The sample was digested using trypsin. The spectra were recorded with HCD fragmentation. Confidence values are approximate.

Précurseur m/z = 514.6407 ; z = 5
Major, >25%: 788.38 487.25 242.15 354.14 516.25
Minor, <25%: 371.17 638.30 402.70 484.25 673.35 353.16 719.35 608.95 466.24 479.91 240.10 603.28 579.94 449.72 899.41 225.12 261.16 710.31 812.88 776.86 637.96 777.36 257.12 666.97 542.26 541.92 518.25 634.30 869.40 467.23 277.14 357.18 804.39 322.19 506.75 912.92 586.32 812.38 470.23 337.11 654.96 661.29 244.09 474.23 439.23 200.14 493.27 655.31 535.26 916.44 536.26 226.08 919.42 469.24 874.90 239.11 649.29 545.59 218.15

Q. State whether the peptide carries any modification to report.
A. Negative.

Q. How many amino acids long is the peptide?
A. Residue count: 23.

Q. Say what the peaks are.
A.
- y2-H2O, 200.14
- y2, 218.15
- b2-H2O, 239.11
- b2-NH3, 240.10
- b2, 257.12
- b3-H2O, 353.16
- b3-NH3, 354.14
- b3, 371.17
- y7 2+, 402.70
- b4-H2O, 466.24
- b4-NH3, 467.23
- y12 3+, 479.91
- b4, 484.25
- y4, 493.27
- y13 3+, 518.25
- y14 3+, 541.92
- y14 3+ M+1, 542.26
- y15 3+, 579.94
- y16 3+, 608.95
- y17 3+, 637.96
- y17 3+ M+1, 638.30
- y18 3+, 666.97
- y12 2+, 719.35
- y13 2+, 776.86
- y7, 804.39
- y14 2+, 812.38
- y14 2+ M+1, 812.88
- y15 2+, 869.40
- y16 2+, 912.92
- y8, 919.42

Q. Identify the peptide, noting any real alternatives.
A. QQNLSSSSNADQRPHDSHSFQAK
Posterior probability: 0.99
Other possibilities: n/a
Likely co-fragmented peptide: LQDSVPENK [z=2] - b2 242.15, y2 261.16, b3 357.18, y4 487.25, y5 586.32, y6 673.35, y7 788.38, y8 916.44